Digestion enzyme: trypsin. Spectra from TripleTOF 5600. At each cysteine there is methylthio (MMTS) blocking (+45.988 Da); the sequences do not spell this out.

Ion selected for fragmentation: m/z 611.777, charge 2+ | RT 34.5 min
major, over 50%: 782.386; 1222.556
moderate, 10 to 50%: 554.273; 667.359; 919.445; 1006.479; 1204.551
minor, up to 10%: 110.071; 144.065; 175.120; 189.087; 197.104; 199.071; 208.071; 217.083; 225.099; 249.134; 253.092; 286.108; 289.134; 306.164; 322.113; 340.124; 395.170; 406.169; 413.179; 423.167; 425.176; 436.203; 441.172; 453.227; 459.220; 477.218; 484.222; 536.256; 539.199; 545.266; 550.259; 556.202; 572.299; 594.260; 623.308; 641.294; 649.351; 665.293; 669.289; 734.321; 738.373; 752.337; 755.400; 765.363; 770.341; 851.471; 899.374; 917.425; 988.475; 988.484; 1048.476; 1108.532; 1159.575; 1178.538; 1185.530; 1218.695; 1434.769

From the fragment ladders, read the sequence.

The precursor ion (m/z 611.777, charge 2+) has a neutral mass of 1221.539 Da.

y series | from C-terminus | start H2O + H+ (19.018):
y1 175.120: +156.102 = R
y2 306.164: +131.044 = M
y3 453.227: +147.063 = F
y4 554.273: +101.046 = T
y5 667.359: +113.086 = L/I
y6 782.386: +115.027 = D
y7 919.445: +137.059 = H
y8 1006.479: +87.034 = S
Difference between MH+ and the last y ion: 216.07 = a gap that may be D + T, or E + S (this step gives no order)

The b-ion series, read from the N-terminus, with a start of 1.007 (one proton):
b2 217.083: +216.076 = a gap that may be D + T, or E + S (this step gives no order)
b4 441.172: +224.089 = a gap that may be H + S (this step gives no order)
b5 556.202: +115.030 = D
b6 669.289: +113.087 = L/I
b7 770.341: +101.052 = T
From: last b ion; to: whole peptide (MH+ - H2O); difference: 434.20 = a gap, not read here

The steps fix (216.076 Da)SHDLTFMR, where a mass stands for residues that they leave open. Leu and Ile weigh the same, so both are written L.

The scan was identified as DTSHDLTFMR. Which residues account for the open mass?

216.076: DT, 216.075 by calculation
Total: 1221.545 Da calculated, 1221.539 Da from the precursor.

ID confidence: very high
Peak identities: 1222.56 -> prec, 782.39 -> y6, 667.36 -> y5, 919.45 -> y7, 1006.48 -> y8, 554.27 -> y4, 110.07 -> imm H, 556.20 -> b5, 453.23 -> y3, 441.17 -> b4, 225.10 -> int SH, 340.12 -> int SHD, 175.12 -> y1, 253.09 -> int HD, 413.18 -> a4, 423.17 -> b4-18, 189.09 -> a2, 899.37 -> b8-18, 436.20 -> y3-17, 289.13 -> y2-17, 669.29 -> b6, 988.48 -> y8-18, 286.11 -> b3-18, 199.07 -> b2-18, 306.16 -> y2, 322.11 -> int SHD-18, 197.10 -> int SH-28, 649.35 -> y5-18, 770.34 -> b7, 641.29 -> a6, 765.36 -> y6-17, 545.27 -> y9-18^2, 536.26 -> y4-18, 217.08 -> b2